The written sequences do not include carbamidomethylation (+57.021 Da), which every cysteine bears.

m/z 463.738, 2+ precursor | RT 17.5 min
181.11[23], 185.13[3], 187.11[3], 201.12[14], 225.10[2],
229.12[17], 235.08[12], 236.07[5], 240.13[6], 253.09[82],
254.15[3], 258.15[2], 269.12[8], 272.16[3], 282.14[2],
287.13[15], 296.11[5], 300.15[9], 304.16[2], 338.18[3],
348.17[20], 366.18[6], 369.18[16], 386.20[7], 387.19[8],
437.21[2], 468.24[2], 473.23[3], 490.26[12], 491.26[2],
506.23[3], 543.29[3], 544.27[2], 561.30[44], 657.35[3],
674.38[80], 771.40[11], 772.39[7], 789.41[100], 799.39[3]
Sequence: HDIASVER (firm)
Molecular formula: C38H63N13O14
Calculated monoisotopic mass: 925.4617 Da
Backbone bonds with an ion: 5 of 7
Source protein: Uncharacterized protein (LMXM_28_0180, E9AZH9)
Position in protein: 148-155
Stretches of unproven order: S5-V6, E7-R8
Peak assignments: 185.13 [internal IA] | 187.11 [internal SV] | 201.12 [internal DI-CO] | 225.10 [a2] | 229.12 [internal DI] | 235.08 [b2-H2O] | 240.13 [internal ASV-H2O] | 253.09 [b2] | 254.15 [internal IAS-H2O] | 258.15 [internal ASV] | 272.16 [internal IAS] | 287.13 [y2-NH3] | 300.15 [internal DIA] | 304.16 [y2] | 338.18 [a3] | 348.17 [b3-H2O] | 366.18 [b3] | 386.20 [y3-NH3] | 387.19 [internal DIAS] | 437.21 [b4] | 473.23 [y4-NH3] | 490.26 [y4] | 506.23 [b5-H2O] | 543.29 [y5-H2O] | 544.27 [y5-NH3] | 561.30 [y5] | 657.35 [y6-NH3] | 674.38 [y6] | 771.40 [y7-H2O] | 772.39 [y7-NH3] | 789.41 [y7]

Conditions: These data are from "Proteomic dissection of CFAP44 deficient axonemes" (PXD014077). The sample analysed here came from Leishmania mexicana MHOM/GT/2001/U1103. Sample conditions: strain: MHOM/GT/2001/U1103 Cas9 T7; material: flagellar skeletons (axonemes) of promastigotes; genotype: parental (Cas9 T7); extract: detergent- and salt-insoluble flagellar skeleton fraction. Proteins were subjected to digestion with trypsin. The mass spectrometer used was Q Exactive, with HCD as the fragmentation method.